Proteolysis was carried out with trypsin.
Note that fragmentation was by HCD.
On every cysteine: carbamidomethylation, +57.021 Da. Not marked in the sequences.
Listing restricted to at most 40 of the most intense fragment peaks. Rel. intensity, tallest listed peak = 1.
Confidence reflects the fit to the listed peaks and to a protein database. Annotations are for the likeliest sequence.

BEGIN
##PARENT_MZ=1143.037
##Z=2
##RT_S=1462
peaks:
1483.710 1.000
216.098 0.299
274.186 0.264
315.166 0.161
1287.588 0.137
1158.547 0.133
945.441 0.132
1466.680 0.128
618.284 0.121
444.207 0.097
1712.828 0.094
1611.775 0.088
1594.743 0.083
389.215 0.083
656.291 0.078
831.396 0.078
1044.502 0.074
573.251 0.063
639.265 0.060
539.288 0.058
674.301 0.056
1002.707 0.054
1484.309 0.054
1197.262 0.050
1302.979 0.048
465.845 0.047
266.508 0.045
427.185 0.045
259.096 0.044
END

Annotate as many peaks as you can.
274.186 [y2]; 389.215 [y3]; 618.284 [y5]; 831.396 [y7]; 945.441 [y8]; 1044.502 [y9]; 1158.547 [y10]; 1287.588 [y11]; 1483.710 [y13]; 1611.775 [y14]; 1712.828 [y15]; 216.098 [b2]; 315.166 [b3]; 444.207 [b4]; 573.251 [b5]; 674.301 [b6]; 1466.680 [y13-17]; 1594.743 [y14-17]; 427.185 [b4-17]; 656.291 [b6-18]

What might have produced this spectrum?
TNVEETQPVENVNNVNDDVR
Probability correct: 0.99
Other candidates: -

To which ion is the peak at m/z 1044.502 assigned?
Peak at m/z 1044.502, assigned y9: the last 9 residues (VNNVNDDVR), charge 1+.